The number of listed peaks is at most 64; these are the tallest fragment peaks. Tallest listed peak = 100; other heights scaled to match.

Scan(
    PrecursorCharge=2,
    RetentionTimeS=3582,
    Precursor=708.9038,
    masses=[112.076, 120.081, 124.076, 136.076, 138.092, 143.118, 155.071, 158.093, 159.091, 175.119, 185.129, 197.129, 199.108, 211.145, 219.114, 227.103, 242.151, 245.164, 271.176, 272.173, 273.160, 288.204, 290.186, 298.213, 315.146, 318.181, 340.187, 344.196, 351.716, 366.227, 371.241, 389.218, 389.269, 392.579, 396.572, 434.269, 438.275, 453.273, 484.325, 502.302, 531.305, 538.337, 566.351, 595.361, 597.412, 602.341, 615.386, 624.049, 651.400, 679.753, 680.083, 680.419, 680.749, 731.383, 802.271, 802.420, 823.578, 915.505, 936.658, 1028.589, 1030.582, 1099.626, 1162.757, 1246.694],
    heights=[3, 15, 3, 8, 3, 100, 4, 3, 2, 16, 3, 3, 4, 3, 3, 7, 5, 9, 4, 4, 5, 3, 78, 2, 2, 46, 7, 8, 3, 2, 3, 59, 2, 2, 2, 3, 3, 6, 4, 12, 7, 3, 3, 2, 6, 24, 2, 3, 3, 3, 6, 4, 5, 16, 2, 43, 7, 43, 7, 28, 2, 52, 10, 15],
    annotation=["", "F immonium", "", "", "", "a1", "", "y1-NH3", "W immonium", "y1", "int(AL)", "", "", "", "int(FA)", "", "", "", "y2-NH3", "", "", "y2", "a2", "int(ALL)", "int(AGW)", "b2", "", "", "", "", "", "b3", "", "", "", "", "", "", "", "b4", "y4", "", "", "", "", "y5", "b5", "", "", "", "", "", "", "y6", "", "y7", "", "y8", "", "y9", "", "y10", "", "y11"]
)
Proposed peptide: [Carbamidomethyl]-LFALLAEAGWLR, 85%
Chemical formula: C68H105N17O16 | Calculated monoisotopic mass: 1415.7925 Da | Bond coverage: 10 of 11 | Precursor neutral mass: 1415.793 Da | Order not shown by the fragments: G9-W10

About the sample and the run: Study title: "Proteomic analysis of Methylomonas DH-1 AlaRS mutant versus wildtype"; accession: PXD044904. Source species: Methylomonas sp. Cleavage enzyme: trypsin. MS2 spectra: HCD, acquired on Q Exactive Plus.